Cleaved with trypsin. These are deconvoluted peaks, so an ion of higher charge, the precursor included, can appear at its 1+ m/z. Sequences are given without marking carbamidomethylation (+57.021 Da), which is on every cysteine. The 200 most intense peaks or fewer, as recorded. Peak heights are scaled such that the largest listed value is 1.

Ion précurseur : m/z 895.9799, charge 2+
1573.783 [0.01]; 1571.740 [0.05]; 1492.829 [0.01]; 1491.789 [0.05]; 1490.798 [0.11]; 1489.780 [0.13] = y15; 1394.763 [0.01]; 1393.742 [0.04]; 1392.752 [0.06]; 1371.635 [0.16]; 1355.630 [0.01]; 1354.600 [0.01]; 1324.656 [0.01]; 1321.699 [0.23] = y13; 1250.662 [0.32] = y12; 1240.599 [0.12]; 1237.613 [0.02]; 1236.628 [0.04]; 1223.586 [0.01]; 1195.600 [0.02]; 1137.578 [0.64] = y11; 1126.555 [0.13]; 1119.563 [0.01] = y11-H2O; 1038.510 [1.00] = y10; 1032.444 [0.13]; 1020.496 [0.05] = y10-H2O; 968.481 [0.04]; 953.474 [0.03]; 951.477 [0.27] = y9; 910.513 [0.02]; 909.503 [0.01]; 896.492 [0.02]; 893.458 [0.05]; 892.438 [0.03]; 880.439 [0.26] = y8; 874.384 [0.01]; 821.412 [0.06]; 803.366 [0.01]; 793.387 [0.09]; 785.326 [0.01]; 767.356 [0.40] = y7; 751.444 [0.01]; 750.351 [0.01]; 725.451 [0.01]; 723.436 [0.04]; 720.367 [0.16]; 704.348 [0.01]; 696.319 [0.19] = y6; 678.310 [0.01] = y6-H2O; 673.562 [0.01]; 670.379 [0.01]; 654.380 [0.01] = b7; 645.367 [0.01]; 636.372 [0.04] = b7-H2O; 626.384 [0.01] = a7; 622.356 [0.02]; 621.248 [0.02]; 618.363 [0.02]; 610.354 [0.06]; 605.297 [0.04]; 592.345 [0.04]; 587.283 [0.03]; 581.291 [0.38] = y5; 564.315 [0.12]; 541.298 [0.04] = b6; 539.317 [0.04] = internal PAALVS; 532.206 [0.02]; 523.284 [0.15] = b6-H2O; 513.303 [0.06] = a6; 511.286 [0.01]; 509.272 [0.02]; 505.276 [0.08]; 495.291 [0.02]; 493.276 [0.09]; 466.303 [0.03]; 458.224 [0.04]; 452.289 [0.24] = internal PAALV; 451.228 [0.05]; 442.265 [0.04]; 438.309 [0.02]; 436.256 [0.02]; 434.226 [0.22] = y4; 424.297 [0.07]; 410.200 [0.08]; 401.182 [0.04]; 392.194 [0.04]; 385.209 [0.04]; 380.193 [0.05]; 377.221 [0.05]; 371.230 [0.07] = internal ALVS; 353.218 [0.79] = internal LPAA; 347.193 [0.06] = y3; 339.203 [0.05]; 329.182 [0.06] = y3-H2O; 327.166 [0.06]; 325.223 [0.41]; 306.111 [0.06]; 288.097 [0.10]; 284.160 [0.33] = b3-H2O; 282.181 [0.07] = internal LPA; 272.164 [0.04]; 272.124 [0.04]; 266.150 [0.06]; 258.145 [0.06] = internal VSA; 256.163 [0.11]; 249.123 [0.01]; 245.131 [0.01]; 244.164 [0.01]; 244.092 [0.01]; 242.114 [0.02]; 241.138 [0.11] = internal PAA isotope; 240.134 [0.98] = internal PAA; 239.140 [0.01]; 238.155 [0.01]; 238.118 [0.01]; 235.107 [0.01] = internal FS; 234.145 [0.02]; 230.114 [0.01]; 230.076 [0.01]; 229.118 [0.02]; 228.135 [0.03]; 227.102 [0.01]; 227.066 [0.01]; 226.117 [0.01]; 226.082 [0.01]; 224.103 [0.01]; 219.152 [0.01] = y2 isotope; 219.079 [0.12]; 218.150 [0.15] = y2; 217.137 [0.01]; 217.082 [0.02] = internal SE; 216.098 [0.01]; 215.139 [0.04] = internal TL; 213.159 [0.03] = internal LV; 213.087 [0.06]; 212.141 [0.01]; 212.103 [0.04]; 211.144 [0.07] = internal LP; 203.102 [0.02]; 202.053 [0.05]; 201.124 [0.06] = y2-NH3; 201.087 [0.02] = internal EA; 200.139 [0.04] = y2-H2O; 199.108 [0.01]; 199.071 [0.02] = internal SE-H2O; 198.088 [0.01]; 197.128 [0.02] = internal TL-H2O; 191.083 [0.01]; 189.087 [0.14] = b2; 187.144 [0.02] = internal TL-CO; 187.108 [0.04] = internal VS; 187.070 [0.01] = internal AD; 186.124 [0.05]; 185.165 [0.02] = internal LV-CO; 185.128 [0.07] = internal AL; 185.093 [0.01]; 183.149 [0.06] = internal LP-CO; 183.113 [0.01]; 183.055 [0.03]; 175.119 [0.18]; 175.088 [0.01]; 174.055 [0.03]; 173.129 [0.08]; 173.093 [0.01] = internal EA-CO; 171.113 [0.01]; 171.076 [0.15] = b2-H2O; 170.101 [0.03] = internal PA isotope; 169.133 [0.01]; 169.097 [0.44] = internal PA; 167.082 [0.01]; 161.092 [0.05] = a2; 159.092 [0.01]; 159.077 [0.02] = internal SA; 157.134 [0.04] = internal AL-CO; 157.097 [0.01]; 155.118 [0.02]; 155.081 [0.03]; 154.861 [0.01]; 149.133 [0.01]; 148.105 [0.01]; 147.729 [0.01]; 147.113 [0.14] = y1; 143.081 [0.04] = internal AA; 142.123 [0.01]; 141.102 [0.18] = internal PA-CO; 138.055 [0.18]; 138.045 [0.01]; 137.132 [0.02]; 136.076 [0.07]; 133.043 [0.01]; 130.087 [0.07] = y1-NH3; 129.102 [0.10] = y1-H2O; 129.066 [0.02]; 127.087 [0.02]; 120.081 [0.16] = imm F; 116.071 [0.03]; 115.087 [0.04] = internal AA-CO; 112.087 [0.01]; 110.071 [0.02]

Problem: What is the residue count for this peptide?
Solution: 18 amino acid residues.

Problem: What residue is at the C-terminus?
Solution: Lysine, written K.

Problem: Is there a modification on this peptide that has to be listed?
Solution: No, none to report.

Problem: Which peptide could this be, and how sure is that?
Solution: STLPAALVSAIADFSEAK - 99%

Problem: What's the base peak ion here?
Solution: Assignment for m/z 1038.510: y10, i.e. the last 10 residues (SAIADFSEAK), charge 1+.

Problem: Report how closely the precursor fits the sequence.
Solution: The calculated m/z is 895.9804, so the error is -0.5 ppm.

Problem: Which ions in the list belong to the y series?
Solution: y1, y2, y3, y4, y5, y6, y7, y8, y9, y10, y11, y12, y13 and y15.

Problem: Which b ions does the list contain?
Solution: b2, b6 and b7.